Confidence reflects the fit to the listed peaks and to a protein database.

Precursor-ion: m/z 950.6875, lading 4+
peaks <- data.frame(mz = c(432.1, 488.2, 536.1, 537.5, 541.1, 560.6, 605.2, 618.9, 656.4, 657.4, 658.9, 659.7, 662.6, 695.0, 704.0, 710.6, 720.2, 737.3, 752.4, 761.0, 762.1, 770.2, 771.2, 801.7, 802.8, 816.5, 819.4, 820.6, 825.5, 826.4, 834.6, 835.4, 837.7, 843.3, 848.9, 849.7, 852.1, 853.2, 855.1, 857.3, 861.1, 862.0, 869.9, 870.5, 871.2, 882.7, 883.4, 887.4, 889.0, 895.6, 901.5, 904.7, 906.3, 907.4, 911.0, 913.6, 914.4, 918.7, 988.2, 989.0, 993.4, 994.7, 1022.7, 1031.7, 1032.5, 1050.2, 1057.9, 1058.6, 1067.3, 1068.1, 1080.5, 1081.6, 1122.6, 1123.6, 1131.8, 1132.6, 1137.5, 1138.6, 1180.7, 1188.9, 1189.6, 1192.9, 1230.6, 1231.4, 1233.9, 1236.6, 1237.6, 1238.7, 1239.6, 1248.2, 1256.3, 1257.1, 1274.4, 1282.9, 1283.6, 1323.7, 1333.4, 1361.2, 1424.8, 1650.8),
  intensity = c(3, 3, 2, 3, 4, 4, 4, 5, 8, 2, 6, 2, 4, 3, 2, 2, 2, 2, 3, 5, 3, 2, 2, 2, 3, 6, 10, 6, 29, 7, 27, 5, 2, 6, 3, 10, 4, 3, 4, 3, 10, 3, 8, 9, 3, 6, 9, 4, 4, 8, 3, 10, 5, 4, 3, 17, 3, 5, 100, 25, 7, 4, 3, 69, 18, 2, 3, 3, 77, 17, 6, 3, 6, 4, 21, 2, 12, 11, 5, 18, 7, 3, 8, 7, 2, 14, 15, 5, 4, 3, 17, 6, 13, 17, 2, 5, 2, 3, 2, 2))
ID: RGDVIDYSSSGVSTNEASPLDPITEEDEKSDQSGSK 0.50; or RGDVLDYSSSGVSTNEASPLDPITEEDEKSDQSGSK 0.50
Neutral mass: 3798.721 Da
Fragment matches under the best match:
  988.2 y18++
  1067.3 y20++
  1031.7 y19++ or b29+++
  825.5 y15++ or b16-H2O++
  834.6 b16++
  1131.8 y21++
  1188.9 y22++
  1282.9 y24++
  913.6 b18++
  1236.6 b12
  1137.5 b11
  1138.6 b11 isotope
  819.4 b7
  904.7 b18-H2O++ or b18-NH3++
  869.9 b17++
  656.4 b6
  993.4 b9
  820.6 b7 isotope
  1323.7 b13
  906.3 b8
  657.4 b6 isotope
  1424.8 b14

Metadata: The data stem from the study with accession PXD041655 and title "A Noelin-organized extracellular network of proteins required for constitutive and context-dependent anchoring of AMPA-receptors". Organisms in this study: Mus musculus and Rattus norvegicus. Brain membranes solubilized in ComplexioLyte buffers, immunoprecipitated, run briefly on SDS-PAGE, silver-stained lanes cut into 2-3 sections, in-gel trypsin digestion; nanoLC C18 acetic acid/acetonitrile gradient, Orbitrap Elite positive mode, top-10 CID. Experimental condition: method: Orbitrap Elite, nanoLC-MS/MS, CID top-10, positive; genotype: Noelin-1 knockout; treatment: affinity purification with anti-Noelin-1 serum. Protein cleavage by trypsin. Method used for fragmentation: CID. MS2 resolution: low (0.5 m/z tolerance).